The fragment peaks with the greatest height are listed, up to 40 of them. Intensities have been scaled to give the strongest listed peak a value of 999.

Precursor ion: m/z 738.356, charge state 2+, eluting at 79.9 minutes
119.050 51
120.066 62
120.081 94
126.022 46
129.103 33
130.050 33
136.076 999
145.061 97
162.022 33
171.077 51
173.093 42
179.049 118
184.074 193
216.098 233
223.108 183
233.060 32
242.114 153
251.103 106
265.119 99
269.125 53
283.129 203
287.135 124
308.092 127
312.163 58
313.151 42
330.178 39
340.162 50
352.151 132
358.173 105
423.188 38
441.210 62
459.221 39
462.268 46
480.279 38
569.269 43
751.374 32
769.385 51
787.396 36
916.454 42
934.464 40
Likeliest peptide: SGAAATQSLFTASYT, near certain, 99%
PTMs: none; Formula: C64H98N16O24; Calculated mass: 1474.6940 Da; Matched intensity: 73%; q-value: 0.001; From protein: Fructose-bisphosphate aldolase B (Aldob, Q91Y97); Taxon: Mus musculus
Fragment ions:
119.050 51 unassigned
120.066 62 y1
120.081 94 imm. F
126.022 46 unassigned
129.103 33 unassigned
130.050 33 unassigned
136.076 999 imm. Y
145.061 97 b2
162.022 33 unassigned
171.077 51 unassigned
173.093 42 internal-AT
179.049 118 unassigned
184.074 193 unassigned
216.098 233 b3
223.108 183 internal-SY-CO
233.060 32 unassigned
242.114 153 unassigned
251.103 106 internal-SY
265.119 99 y2-H2O
269.125 53 b4-H2O
283.129 203 y2
287.135 124 b4
308.092 127 unassigned
312.163 58 unassigned
313.151 42 unassigned
330.178 39 a5
340.162 50 b5-H2O
352.151 132 y3-H2O
358.173 105 b5
423.188 38 y4-H2O
441.210 62 b6-H2O
459.221 39 b6
462.268 46 unassigned
480.279 38 unassigned
569.269 43 b7-H2O
751.374 32 unassigned
769.385 51 b9-H2O
787.396 36 b9
916.454 42 b10-H2O
934.464 40 b10

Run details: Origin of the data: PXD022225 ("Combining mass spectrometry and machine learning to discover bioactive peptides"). This one is from Mus musculus. Heat-stabilized tissue extracted with 0.5% acetic acid or 6 M urea, 10 kDa MWCO filtration, C8 StageTips, no reduction/alkylation; nano-LC C18 160 min gradient on Q Exactive/QE HF, top6 HCD DDA. Sample conditions: material: liver; strain: C57BL/KS; genotype: Lepr db/+; health: lean control; time: age 15 weeks. The peptides went into the measurement without being digested by a protease. These are HCD spectra.